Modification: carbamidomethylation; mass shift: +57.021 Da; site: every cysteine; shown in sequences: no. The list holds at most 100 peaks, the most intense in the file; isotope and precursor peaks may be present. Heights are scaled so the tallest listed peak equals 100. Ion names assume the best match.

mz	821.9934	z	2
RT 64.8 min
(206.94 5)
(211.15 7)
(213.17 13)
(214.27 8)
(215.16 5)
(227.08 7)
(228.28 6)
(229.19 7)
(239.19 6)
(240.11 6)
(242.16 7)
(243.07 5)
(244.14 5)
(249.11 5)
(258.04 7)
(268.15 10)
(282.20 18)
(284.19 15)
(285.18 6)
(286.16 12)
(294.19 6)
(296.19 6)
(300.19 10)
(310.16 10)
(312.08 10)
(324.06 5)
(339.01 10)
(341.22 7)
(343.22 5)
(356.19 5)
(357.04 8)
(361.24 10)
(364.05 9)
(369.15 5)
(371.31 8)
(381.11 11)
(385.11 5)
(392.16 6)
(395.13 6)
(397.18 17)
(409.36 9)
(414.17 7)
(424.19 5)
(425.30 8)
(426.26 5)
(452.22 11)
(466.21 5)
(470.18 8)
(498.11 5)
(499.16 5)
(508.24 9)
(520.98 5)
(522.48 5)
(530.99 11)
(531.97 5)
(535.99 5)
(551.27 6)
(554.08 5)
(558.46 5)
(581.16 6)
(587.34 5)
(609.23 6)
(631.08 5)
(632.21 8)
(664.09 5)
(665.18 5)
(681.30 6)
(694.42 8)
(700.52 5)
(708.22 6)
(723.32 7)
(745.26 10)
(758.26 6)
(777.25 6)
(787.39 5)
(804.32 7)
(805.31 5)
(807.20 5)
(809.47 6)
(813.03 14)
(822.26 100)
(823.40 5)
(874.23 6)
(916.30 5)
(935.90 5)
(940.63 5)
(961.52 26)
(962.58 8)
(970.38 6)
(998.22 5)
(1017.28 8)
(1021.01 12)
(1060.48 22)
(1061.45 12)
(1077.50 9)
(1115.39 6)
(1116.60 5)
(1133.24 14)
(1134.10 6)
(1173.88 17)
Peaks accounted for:
361.24: y3
632.21: y6
745.26: y7
961.52: y9
1060.48: y10
530.99: y10++
1173.88: y11
587.34: y11++
213.17: b2
300.19: b3
470.18: b5
343.22: y3-H2O
282.20: b3-H2O
395.13: b4-H2O
452.22: b5-H2O
813.03: precursor-H2O++
962.58: y9 isotope
1061.45: y10 isotope
Putative peptide: VISIGIVSELTGLSVR, probability 99%
Mods: none | Theoretical neutral mass: 1641.9665 Da | Error: +3.5 ppm | Matched intensity: 25% | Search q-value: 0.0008

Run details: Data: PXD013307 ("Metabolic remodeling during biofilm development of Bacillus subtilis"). The sample was taken from Bacillus subtilis subsp. subtilis NCIB 3610 = ATCC 6051 = DSM 10. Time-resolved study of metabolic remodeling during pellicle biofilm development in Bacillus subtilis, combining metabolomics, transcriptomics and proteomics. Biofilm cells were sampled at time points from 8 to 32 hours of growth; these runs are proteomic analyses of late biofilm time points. Recorded for this sample: strain: NCIB 3610; material: pellicle biofilm cells; time: 32 h. The peptides come from proteins digested with trypsin. Fragmentation | HCD. Fragment m/z values are accurate only to about 0.5.